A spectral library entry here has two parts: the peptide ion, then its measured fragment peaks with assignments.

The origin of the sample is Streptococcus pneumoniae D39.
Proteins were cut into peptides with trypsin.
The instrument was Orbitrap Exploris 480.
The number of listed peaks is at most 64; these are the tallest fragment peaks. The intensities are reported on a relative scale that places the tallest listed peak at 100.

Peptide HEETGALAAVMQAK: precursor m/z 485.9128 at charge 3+
171.111	8	?
214.882	8	?
218.150	21	y(2)
227.396	10	?
234.623	8	?
242.149	10	internal-GAL
254.120	8	?
260.106	13	?
267.111	21	b(2)
294.129	9	?
329.184	10	y(3)-NH3
331.142	12	internal-MQA
346.207	12	y(3)
397.154	10	?
430.404	8	?
477.250	33	y(4)
479.251	30	?
537.231	8	?
554.225	23	b(5)
556.215	10	?
557.783	9	?
566.298	27	?
576.320	27	y(5)
577.322	27	?
578.313	22	?
597.267	18	a(6)
599.270	10	?
607.246	11	b(6)-H2O
625.255	84	b(6)
626.258	100	?
647.355	21	y(6)
648.356	32	?
649.355	41	?
690.375	8	?
710.348	13	a(7)
718.405	14	y(7)
719.403	34	?
720.390	33	?
738.345	27	b(7)
739.341	36	?
809.374	10	b(8)
810.386	10	?
882.414	9	?
How sure: very high

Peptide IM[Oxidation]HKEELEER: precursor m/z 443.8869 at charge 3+
144.189	6	?
147.260	7	?
149.045	17	?
158.964	100	?
167.055	23	?
169.135	9	?
175.119	16	y(1)
180.102	33	?
197.129	16	b(2)-CH4SO
215.009	7	?
221.082	57	?
221.108	11	?
227.392	12	?
239.065	11	?
239.095	83	?
240.132	6	?
248.153	7	?
266.161	16	?
281.054	8	?
285.014	8	?
285.104	10	?
293.934	8	?
299.062	19	?
304.163	32	y(2)
311.944	13	?
312.882	13	?
325.836	13	?
325.963	9	?
341.019	8	?
355.072	17	?
359.029	38	?
363.870	20	?
364.866	26	?
367.327	7	?
372.846	10	?
372.902	9	?
390.860	19	?
407.803	8	?
407.870	25	?
422.555	14	precursor-CH4SO+++
425.810	16	?
425.880	10	?
433.204	31	y(3)
457.839	43	?
461.840	8	?
467.245	8	?
471.853	12	?
483.849	30	?
535.267	67	y(8)++
546.289	23	y(4)
568.278	24	?
568.769	12	?
576.788	28	y(9)-CH4SO++
608.786	32	y(9)++
675.333	18	y(5)
804.377	53	y(6)
932.475	39	y(7)
961.046	8	?
How sure: very high

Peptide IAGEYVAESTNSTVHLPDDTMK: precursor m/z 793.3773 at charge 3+
181.859	9	?
185.129	29	b(2)
187.073	13	internal-GE
215.140	22	?
227.387	16	?
235.144	10	?
242.151	23	b(3)
243.134	16	?
258.109	20	internal-AGE
262.142	9	?
343.200	13	a(4)
350.135	20	internal-GEY
371.194	10	b(4)
379.205	13	y(3)
421.166	11	?
434.228	9	?
449.204	8	internal-GEYV
461.677	9	?
492.245	10	?
494.228	21	y(4)
520.243	13	?
706.310	100	y(6)
708.311	14	?
739.665	11	?
745.804	12	?
773.369	19	y(14)++
774.360	13	?
819.389	20	y(7)
837.884	13	y(15)++
838.388	26	?
854.778	9	?
864.892	11	y(16)-NH3++
873.407	30	y(16)++
873.911	41	y(16)++ isotope
922.942	20	y(17)++
956.446	29	y(8)
1004.467	17	y(18)++
1004.992	12	?
1040.523	13	?
1055.495	14	?
1290.926	10	?
1358.640	11	?
1458.654	13	?
1545.725	16	y(14)
How sure: very high